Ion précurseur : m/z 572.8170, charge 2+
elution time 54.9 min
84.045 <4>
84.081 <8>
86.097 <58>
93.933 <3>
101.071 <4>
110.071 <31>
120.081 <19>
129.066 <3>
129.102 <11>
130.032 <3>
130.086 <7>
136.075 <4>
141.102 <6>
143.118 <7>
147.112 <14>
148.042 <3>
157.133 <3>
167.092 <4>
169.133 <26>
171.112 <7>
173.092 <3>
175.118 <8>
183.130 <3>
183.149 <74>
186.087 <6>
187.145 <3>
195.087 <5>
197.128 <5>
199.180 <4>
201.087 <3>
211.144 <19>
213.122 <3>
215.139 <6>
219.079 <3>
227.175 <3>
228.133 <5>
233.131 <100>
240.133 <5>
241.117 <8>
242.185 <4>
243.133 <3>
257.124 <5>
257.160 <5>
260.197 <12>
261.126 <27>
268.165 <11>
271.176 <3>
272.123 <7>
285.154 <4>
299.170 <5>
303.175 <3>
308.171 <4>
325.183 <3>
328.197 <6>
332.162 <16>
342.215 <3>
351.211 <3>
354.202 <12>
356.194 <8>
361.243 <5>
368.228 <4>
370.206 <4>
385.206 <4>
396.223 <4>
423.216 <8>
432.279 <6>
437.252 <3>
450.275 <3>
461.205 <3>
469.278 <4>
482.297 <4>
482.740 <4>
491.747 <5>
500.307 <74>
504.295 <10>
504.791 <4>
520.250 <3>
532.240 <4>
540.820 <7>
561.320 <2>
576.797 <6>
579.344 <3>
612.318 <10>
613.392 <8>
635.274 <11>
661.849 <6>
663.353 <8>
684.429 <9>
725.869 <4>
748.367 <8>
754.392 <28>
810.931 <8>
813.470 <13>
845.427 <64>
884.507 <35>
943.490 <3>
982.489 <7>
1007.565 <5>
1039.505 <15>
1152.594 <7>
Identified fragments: 147.112 y(1) +K, 260.197 y(2) +L, 500.307 y(4) +PE(me), 613.392 y(5) +I, 684.429 y(6) +A, 813.470 y(7) +E, 884.507 y(8) +A, 261.126 b(2) +M(ox)I, 332.162 b(3) +A, 461.205 b(4) +E, 532.240 b(5) +A, 129.102 y(1)-H2O, 130.086 y(1)-NH3, 242.185 y(2)-H2O, 482.297 y(4)-H2O, 197.128 b(2)-CH4SO, 268.165 b(3)-CH4SO, 233.131 a(2), 540.820 p-CH4SO(2+), 272.123 int(AEA), 354.202 int(IPE(me)), 385.206 int(IAEA), 84.045 imm. E-H2O, 84.081 imm. K-NH3, 86.097 imm. L/I
Assignment: M(ox)IAEAIPE(me)LK, probability 0.90
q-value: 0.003 | From protein: Malate dehydrogenase, mitochondrial (MDH2, Q32LG3) | Organism: Bos taurus | Order not fixed by the main ion series: M1-I2, P7-E8

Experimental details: The sample was prepared from Bos taurus. Peptides were generated by digestion with trypsin. Acquisition was done on Q Exactive HF.